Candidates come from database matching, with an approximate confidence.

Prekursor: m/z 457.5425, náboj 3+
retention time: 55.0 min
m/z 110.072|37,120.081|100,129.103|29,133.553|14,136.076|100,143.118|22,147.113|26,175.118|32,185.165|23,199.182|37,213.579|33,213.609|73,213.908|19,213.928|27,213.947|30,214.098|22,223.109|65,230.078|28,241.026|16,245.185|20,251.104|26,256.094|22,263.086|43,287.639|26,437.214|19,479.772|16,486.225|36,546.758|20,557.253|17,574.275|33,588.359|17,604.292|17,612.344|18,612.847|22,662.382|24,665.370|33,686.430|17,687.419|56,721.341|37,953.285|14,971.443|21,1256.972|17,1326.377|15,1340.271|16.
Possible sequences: {"DNAVSYFHFDR": "very high, 99%"}
Chemical formula: C62H83N17O19 | Theoretical neutral mass: 1369.6051 Da | Intensity explained: 36% | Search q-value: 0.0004 | Residues the ladder does not order: D1-N2, A3-V4, S5-Y6, F9-D10
What each peak is:
m/z 110.072|37 = H immonium,120.081|100 = F immonium,129.103|29 = none,133.553|14 = none,136.076|100 = Y immonium,143.118|22 = none,147.113|26 = none,175.118|32 = y1,185.165|23 = none,199.182|37 = none,213.579|33 = none,213.609|73 = none,213.908|19 = none,213.928|27 = none,213.947|30 = none,214.098|22 = none,223.109|65 = none,230.078|28 = b2,241.026|16 = none,245.185|20 = none,251.104|26 = none,256.094|22 = none,263.086|43 = none,287.639|26 = y4 2+,437.214|19 = y3,479.772|16 = none,486.225|36 = y7 2+,546.758|20 = none,557.253|17 = y4-NH3,574.275|33 = y4,588.359|17 = none,604.292|17 = none,612.344|18 = none,612.847|22 = none,662.382|24 = none,665.370|33 = none,686.430|17 = none,687.419|56 = none,721.341|37 = y5,953.285|14 = none,971.443|21 = y7,1256.972|17 = none,1326.377|15 = none,1340.271|16 = none.

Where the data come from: The sample analysed here came from Danio rerio. Sample details: material: gastrointestinal tract. Digestion of the proteins employed trypsin. The measurements used Q Exactive HF as the mass spectrometer and HCD for fragmentation.